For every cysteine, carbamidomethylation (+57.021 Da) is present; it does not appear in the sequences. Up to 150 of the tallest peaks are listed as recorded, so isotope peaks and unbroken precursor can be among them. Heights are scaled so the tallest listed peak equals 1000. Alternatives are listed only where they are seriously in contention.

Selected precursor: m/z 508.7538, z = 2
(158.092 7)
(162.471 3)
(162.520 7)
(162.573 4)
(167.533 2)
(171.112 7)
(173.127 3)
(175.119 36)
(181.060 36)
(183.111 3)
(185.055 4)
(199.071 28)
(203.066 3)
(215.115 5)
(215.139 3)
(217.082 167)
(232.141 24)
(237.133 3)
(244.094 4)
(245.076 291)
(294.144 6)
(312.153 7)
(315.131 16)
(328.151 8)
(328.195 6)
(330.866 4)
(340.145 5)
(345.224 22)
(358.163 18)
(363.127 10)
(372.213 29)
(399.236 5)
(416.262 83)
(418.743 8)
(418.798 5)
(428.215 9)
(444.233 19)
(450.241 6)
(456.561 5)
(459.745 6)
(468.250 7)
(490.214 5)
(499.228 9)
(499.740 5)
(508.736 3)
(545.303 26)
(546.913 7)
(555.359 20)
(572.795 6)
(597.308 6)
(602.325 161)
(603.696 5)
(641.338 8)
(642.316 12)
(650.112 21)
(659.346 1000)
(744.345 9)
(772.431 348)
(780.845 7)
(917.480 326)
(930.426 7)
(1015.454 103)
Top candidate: DELENLQR
Confidence in the match: strong, 95%
Mods: none
Chemical formula: C41H69N13O17
Precursor error: -0.4 ppm
Backbone bonds with an ion: 4 of 7
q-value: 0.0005
Protein: Formin-J-like (LOC113113356, A0A6P6QSH1)
Observed mass: 1015.493 Da
Order taken from the database: D1-E2, E4-N5, L6-Q7
Interpreted peaks:
  158.092 y1-NH3
  175.119 y1
  217.082 a2
  244.094 internal-EN
  245.076 b2
  358.163 b3
  399.236 y3-NH3
  416.262 y3
  641.338 y5-H2O
  642.316 y5-NH3
  659.346 y5
  772.431 y6

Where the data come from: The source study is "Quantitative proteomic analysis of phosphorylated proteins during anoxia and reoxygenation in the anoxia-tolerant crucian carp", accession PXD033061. The biological source of the sample is Carassius carassius. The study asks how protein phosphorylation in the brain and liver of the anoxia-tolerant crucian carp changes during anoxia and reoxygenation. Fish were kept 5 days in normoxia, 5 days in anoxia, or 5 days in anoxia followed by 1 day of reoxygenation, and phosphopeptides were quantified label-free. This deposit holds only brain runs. Sample conditions: material: brain; extract: phosphopeptides (TiO2 enrichment). Digestion: trypsin. Spectrometer: Q Exactive.